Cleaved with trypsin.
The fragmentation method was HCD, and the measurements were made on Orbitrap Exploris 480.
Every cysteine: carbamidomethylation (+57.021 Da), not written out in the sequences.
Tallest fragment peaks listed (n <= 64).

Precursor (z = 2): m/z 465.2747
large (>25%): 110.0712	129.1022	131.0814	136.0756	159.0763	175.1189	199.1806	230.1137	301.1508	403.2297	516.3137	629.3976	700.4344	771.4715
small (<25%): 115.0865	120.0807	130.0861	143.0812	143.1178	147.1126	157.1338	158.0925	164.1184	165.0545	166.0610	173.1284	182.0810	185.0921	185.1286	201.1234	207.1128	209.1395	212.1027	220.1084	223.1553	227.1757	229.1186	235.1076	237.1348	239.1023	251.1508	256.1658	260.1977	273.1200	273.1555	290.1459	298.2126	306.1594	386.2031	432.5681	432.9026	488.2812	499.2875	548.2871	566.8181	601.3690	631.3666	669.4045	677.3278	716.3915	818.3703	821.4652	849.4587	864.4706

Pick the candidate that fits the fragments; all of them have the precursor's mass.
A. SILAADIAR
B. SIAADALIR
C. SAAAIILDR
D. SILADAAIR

Chosen: C (SAAAIILDR). Per candidate, the matched b and y ions number 3 for A, 2 for B, 10 for C and 3 for D.

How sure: secure, 99%
Peak labels: 516.3137 = y4, 159.0763 = b2, 131.0814 = a2, 629.3976 = y5, 771.4715 = y7, 230.1137 = b3, 700.4344 = y6, 175.1189 = y1, 403.2297 = y3, 199.1806 = internal II-28, 301.1508 = b4, 227.1757 = internal II, 115.0865 = internal AA-28, 386.2031 = y3-17, 273.1200 = y2-17, 143.0812 = internal AA, 256.1658 = internal AAI, 201.1234 = internal LD-28, 273.1555 = a4, 157.1338 = internal AI-28, 212.1027 = b3-18, 290.1459 = y2, 185.1286 = internal AI, 158.0925 = y1-17, 499.2875 = y4-17, 298.2126 = internal AII, 229.1186 = internal LD